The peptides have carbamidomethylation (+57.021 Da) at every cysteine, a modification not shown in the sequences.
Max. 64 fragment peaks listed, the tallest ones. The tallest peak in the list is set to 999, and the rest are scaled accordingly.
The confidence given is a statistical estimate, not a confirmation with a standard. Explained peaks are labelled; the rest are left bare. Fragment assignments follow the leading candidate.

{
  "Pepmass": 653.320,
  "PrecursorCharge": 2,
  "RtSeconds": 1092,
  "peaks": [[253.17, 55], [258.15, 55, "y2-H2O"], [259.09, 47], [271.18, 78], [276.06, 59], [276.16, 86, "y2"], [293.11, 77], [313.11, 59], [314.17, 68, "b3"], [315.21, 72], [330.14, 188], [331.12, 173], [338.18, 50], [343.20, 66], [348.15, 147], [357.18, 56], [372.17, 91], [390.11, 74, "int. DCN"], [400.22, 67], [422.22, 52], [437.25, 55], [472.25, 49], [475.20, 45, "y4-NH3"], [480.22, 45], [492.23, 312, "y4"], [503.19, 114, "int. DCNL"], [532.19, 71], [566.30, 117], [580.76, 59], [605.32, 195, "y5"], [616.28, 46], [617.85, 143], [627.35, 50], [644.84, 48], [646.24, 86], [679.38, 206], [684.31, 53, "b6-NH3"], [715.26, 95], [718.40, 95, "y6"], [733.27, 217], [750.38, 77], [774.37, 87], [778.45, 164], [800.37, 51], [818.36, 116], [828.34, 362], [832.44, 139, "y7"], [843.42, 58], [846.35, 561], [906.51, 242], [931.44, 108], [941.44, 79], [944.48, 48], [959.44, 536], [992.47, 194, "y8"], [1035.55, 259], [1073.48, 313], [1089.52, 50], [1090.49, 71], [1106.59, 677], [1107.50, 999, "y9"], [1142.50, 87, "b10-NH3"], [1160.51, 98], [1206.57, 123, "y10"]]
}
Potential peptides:
* VVDCNLISEEK	very high, 99%
Calculated mass: 1304.6282 Da
Backbone bonds with an ion: 8 of 10
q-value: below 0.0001
Species: Myxococcus xanthus
Measured neutral mass: 1304.625 Da
Further peaks fit a co-eluting peptide: AKAEQVLEVYR, 2+, precursor 653.36. Ions: 271.18 (b3), 338.18 (y2), 400.22 (b4), 437.25 (y3), 566.30 (y4), 627.35 (b6), 679.38 (y5), 778.45 (y6), 906.51 (y7), 1035.55 (y8), 1106.59 (y9)

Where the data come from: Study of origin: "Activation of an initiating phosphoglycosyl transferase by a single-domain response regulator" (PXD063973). Taxon: Myxococcus xanthus DK 1622. Sample conditions: strain: DK1622 background; material: cells. Protease used: trypsin. Acquired on Orbitrap Exploris 480 with HCD.